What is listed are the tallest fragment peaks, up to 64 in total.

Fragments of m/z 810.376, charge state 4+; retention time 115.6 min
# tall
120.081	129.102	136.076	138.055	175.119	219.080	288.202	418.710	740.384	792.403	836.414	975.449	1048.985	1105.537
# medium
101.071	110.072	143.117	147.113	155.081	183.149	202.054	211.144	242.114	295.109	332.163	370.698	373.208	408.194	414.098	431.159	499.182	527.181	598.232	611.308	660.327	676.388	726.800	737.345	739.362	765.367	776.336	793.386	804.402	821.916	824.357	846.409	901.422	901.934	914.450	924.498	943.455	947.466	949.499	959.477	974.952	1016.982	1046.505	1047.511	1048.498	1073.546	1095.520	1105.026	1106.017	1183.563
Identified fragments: 147.113 (y1 +K), 611.308 (y5), 739.362 (y7 +GA), 836.414 (y8 +P), 418.710 (y8^2), 949.499 (y9 +L), 414.098 (b3 +DC(+47.98)F), 527.181 (b4 +I), 824.357 (b15^2), 129.102 (y1-18), 431.159 (int. PM(+15.99)AD), 101.071 (Imm-Q), 110.072 (Imm-H), 120.081 (Imm-F), 136.076 (Imm-Y)
Top candidate: DC(+47.98)FIVYQGHHGDVGAPM(+15.99)ADVILPGAAYTEK
Chance of being right: 30%
Competing matches: DC(+47.98)FIVYQGHHGDVGAP(+15.99)MADVILPGAAYTEK, 5%
The site of the modification is ambiguous.
Observed mass: 3237.475 Da

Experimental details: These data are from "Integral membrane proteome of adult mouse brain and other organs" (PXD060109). The sample under study is from Mus musculus. Sample conditions: genotype: wild type; material: skeletal muscle; extract: integral membrane fraction (carbonate-extracted); time: adult. Digestion enzyme: trypsin.